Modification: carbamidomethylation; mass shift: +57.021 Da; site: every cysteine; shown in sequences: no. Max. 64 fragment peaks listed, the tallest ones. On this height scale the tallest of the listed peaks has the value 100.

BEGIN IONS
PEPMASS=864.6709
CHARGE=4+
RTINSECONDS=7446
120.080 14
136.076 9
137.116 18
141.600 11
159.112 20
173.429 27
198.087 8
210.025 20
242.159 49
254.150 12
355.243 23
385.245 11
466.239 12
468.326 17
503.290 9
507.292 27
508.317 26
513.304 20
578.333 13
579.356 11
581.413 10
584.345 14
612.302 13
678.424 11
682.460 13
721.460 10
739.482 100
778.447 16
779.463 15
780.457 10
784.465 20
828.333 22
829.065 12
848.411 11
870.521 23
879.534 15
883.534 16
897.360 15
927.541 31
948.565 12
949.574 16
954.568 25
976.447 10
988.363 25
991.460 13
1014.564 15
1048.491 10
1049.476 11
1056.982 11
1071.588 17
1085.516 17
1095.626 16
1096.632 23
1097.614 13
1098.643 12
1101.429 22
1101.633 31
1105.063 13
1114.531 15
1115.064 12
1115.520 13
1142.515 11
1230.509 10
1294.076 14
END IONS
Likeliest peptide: K[+8.0142]EAESCDCLQGFQLTHSLGGGTGSGMGTLLISK[+8.0142]
Confidence: moderate
Runners-up: K[+8.0142]EAESCDCLQGFQLTHSLGGGTGSGMGTLLLSK[+8.0142] - very weak
Fragment ions for the first candidate:
mz,ion
242.159,y2
355.243,y3
468.326,y4
581.413,y5
682.460,y6
739.482,y7
870.521,y8
927.541,y9
1071.588,y11
466.239,b4
828.333,b7
988.363,b8
1056.982,b18^2
1142.515,b21^2
137.116,y1-18
385.245,int GTLL
120.080,Imm-F

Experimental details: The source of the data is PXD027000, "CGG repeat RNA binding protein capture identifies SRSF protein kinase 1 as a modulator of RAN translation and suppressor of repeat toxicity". The biological source of the sample is Homo sapiens. Recorded for this sample: strain: HEK293T; material: cells; extract: FLAG pull-down of PP7-tagged RNA. Proteins were digested with trypsin. Measured on Orbitrap Fusion (HCD).